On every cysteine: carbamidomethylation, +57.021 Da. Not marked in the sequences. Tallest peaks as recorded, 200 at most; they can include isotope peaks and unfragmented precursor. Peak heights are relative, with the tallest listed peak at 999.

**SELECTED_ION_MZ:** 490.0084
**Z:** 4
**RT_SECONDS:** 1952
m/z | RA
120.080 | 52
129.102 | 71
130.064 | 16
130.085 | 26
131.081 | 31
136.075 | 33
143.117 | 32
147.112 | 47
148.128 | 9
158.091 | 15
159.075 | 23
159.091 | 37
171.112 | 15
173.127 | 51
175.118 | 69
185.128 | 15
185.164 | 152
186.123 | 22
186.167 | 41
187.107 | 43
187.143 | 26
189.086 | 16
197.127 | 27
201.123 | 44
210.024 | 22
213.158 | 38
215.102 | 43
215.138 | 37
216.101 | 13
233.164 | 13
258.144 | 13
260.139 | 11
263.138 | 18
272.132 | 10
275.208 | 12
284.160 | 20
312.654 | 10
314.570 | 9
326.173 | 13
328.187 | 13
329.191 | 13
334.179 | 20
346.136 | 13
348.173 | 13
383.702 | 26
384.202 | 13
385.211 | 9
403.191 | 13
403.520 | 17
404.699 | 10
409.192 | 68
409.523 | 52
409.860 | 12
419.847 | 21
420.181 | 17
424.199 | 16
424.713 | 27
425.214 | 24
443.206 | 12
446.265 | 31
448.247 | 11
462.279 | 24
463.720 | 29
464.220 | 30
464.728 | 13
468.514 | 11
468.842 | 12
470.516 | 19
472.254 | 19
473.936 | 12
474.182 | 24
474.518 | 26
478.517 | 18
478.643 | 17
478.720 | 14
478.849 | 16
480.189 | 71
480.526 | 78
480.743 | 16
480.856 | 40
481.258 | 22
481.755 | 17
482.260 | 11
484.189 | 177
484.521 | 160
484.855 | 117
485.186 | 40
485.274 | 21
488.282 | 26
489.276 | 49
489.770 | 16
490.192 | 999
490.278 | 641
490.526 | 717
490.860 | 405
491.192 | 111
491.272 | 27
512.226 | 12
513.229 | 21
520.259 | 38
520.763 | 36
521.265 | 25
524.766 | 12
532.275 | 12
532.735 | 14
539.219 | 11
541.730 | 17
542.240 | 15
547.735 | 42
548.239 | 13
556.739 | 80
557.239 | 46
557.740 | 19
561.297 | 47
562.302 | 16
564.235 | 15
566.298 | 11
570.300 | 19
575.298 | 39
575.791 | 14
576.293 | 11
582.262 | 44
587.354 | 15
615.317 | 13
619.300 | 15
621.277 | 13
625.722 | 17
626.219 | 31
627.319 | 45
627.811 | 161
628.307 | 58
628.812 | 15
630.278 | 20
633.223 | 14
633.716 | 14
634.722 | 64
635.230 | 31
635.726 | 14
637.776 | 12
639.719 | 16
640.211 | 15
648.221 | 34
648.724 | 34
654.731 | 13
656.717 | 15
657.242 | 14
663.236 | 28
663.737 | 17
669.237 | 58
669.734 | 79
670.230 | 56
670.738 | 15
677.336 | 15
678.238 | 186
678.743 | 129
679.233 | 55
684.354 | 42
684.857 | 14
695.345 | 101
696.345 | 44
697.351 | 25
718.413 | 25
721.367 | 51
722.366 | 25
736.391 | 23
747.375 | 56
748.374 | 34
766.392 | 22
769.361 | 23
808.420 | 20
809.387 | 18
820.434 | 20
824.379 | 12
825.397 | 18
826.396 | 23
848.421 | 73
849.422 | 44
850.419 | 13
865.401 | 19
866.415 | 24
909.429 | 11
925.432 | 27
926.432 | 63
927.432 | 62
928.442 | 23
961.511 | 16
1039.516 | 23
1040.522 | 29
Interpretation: LSAHTNAITSLTWDGNKK
Posterior probability: 0.99
Alternatives: none close
Modifications: none | Formula: C85H137N25O28 | Calculated monoisotopic mass: 1956.0065 Da | Error: -1.0 ppm | Matched intensity: 12% | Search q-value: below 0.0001 | Protein match: WD repeat and FYVE domain-containing protein 2 (wdfy-2, Q18964) | Stretches of unproven order: A3-N6, G15-N16
Assignments: y1-H2O 129.102, y1-NH3 130.085, y1 147.112, immonium W 159.091, a2 173.127, b2 201.123, y2 275.208, b6^2 312.654, b7^2 348.173, y7^2 424.713, y7^2 isotope 425.214, y4 446.265, y8-H2O^2 472.254, y8^2 481.258, y8^2 isotope 481.755, y8^2 2nd isotope 482.260, y9^2 524.766, y5 561.297, y5 isotope 562.302, y10-H2O^2 566.298, y10^2 575.298, y17^3 615.317, b7-H2O 677.336, b7 695.345, b7 isotope 696.345, b7 2nd isotope 697.351, y6 747.375, y6 isotope 748.374, y14-NH3^2 766.392, b8 808.420, y7 848.421, y7 isotope 849.422, y7 2nd isotope 850.419, y8 961.511

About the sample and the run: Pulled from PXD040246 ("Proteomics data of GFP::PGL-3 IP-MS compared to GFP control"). Organism(s): Caenorhabditis elegans. Enzyme: trypsin. The measurements used Orbitrap Exploris 480 as the mass spectrometer and HCD for fragmentation.